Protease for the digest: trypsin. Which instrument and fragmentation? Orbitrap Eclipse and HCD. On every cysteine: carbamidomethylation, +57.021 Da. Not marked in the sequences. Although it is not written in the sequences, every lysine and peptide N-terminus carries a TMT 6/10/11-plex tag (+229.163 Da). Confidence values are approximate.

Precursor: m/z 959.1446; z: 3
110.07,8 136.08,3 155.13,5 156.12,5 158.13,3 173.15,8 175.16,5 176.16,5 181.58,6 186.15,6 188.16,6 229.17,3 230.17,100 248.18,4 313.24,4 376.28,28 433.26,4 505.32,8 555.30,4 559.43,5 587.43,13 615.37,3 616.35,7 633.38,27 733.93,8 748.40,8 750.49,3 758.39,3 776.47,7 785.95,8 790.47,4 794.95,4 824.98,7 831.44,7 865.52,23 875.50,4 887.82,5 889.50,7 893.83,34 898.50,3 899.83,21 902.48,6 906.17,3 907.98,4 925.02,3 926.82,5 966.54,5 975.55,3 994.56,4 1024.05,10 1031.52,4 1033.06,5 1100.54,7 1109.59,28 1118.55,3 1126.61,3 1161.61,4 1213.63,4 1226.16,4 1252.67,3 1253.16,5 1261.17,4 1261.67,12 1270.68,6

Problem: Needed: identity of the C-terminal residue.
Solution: K (lysine).

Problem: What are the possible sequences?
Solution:
- KYDEDKLS(ph)EAT(ph)DQEK 0.99

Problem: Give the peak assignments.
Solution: 136.08 is imm. Y, 230.17 is intact tag, 376.28 is y1, 433.26 is b3^2, 505.32 is y2, 555.30 is b5^2, 559.43 is a1, 587.43 is b1, 615.37 is y3-H2O, 616.35 is y3-NH3, 633.38 is y3, 733.93 is b6^2, 748.40 is y4, 750.49 is b2, 790.47 is b7^2, 824.98 is b8-H3PO4^2, 831.44 is y5-H3PO4, 865.52 is b3, 889.50 is b9-H3PO4^2, 902.48 is y6-H3PO4, 925.02 is b10-H3PO4^2, 994.56 is b4, 1031.52 is y7-H3PO4, 1109.59 is b5

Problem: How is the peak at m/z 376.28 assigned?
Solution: m/z 376.28 represents y1, namely the last residue (K), charge 1+.

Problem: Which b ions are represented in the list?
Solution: b1, b2, b3, b4, b5, b6 and b7.

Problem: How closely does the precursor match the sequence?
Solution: The mass error is +0.3 ppm, as the calculated m/z is 959.1444.

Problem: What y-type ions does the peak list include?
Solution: y1, y2, y3 and y4.